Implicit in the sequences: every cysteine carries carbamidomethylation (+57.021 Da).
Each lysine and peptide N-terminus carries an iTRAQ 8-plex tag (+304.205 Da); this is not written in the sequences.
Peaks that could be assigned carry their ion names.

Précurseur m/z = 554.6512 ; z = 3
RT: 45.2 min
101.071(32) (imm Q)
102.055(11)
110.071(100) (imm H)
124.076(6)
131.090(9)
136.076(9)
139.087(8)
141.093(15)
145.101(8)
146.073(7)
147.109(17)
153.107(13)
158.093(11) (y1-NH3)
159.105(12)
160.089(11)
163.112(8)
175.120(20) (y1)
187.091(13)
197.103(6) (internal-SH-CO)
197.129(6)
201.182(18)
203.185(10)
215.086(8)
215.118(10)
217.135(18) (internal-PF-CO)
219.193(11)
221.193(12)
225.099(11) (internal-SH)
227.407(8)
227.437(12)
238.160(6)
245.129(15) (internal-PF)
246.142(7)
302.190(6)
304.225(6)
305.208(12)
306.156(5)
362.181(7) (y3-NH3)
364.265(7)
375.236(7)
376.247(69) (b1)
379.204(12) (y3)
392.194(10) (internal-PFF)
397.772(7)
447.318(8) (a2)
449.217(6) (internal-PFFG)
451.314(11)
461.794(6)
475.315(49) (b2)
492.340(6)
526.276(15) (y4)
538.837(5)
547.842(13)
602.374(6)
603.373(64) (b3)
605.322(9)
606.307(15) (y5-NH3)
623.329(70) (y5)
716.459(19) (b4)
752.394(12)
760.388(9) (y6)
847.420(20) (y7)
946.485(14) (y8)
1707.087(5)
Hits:
1) AVQIVSHPFFGR: near certain
PTMs: only the fixed ones
Matched intensity: 61%
Bonds covered: 10 of 11
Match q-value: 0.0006
Measured neutral mass: 1660.932 Da
Order not fixed by the main ion series: F10-G11

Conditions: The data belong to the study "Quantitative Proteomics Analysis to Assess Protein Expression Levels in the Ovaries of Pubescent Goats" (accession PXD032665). The sample analysed here came from Capra hircus. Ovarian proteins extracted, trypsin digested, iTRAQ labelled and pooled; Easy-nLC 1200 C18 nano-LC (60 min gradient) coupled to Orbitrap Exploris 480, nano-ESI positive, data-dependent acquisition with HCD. Sample details: strain: Anhui white goat; material: ovary; itraq mix: prepubertal and pubertal ovaries. Digestion protease: trypsin.